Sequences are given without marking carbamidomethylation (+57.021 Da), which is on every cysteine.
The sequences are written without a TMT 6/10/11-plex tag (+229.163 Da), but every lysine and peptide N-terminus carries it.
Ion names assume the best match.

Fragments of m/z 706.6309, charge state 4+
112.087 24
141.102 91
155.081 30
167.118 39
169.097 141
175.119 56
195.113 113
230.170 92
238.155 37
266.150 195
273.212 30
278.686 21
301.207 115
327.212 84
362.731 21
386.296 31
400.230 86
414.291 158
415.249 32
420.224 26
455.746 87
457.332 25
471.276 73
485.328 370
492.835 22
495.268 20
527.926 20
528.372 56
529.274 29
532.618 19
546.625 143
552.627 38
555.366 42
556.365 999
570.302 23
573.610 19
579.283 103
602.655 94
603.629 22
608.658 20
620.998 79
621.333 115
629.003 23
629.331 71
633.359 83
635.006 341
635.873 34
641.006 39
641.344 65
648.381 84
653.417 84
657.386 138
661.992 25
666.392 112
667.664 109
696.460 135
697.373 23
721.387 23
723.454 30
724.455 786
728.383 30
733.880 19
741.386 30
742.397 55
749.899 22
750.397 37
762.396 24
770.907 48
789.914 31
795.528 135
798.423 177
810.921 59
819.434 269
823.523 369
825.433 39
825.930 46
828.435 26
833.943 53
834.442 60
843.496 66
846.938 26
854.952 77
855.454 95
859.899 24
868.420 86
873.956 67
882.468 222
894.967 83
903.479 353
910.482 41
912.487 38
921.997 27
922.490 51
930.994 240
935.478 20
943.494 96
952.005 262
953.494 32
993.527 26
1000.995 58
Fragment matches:
175.119 → y1 +R
400.230 → y3 +PQ
529.274 → y4 +E
910.482 → y7 +PQR
455.746 → y7++
527.926 → y13+++
868.420 → y15++ +PG
579.283 → y15+++
1000.995 → y18++ +PPA
667.664 → y18+++
301.207 → b1 +A
414.291 → b2 +L
485.328 → b3 +A
556.365 → b4 +A
653.417 → b5 +P
724.455 → b6 +A
823.523 → b7 +V
742.397 → y13-H3PO4++
770.907 → y14-H3PO4++
819.434 → y15-H3PO4++
854.952 → y16-H3PO4++
903.479 → y17-H3PO4++
952.005 → y18-H3PO4++
273.212 → a1
386.296 → a2
457.332 → a3
528.372 → a4
696.460 → a6
795.528 → a7
141.102 → internal AP-CO
155.081 → internal PG
167.118 → internal PP-CO
169.097 → internal AP
195.113 → internal PP
266.150 → internal PPA
420.224 → internal PPAPG
112.087 → R-NH3 immonium
230.170 → cleaved tag
855.454 → y16-H3PO4++ M+1
Suggested sequence: ALAAPAVPPAPGPPGPRS[Phospho]PQREPQR
Estimated probability: 99%
Other possibilities: none
Formula: C119[13C]4H201N37[15N]O36P
Calculated mass: 2822.4908 Da
Protein's organism: Rattus norvegicus
Precursor neutral mass: 2822.494 Da

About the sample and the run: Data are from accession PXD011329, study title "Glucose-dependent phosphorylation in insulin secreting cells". The biological material was derived from Rattus norvegicus. The study asks how glucose stimulation changes protein phosphorylation and kinase activity over time in insulin-secreting rat beta-cells. INS-1E cells were exposed to high glucose (16.7 mM) or kept at low glucose (2.5 mM) for 5, 30 and 60 min. Samples were TMT10plex-multiplexed, so each run holds several conditions, and both phospho-enriched and non-enriched fractions were analysed. Recorded for this sample: strain: INS-1E; material: cell lysate; medium: Krebs-Ringer bicarbonate HEPES buffer; extract: TiO2 phosphopeptide-enriched; multiplexed conditions: high glucose 16.7 mM and low glucose 2.5 mM at 5, 30 and 60 min. Digestion: trypsin. Acquired on LTQ Orbitrap Elite.